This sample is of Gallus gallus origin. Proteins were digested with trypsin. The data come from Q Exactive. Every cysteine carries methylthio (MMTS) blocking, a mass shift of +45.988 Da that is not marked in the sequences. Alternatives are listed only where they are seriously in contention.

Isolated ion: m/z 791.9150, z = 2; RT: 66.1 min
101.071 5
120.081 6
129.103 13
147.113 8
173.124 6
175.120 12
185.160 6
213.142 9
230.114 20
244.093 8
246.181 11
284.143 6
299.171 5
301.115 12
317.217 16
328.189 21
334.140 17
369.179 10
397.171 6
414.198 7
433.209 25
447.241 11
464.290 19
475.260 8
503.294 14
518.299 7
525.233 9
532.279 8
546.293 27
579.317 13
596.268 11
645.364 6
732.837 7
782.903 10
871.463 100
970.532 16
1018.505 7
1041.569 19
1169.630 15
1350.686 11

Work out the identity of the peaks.
ion	m/z
y1 +R	175.120
y5	503.294
y9	871.463
y10 +V	970.532
y11 +A	1041.569
y12 +Q	1169.630
b2 +QD	244.093
b3 +G	301.115
b4 +I	414.198
b4-NH3	397.171
b5-NH3	525.233
b6-NH3	596.268
a1	101.071
parent-H2O^2+	782.903
int SAA	230.114
int GIQ	299.171
int PVGD	369.179

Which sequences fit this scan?
QDGIQAVPVGDSAAVR
How sure: very strong

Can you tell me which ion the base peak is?
The ion observed at m/z 871.463 is y9. It represents the last 9 residues (PVGDSAAVR), charge 1+.

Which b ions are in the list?
b2, b3 and b4.

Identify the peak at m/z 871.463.
The identity of the m/z 871.463 peak is y9: the last 9 residues (PVGDSAAVR), charge 1+.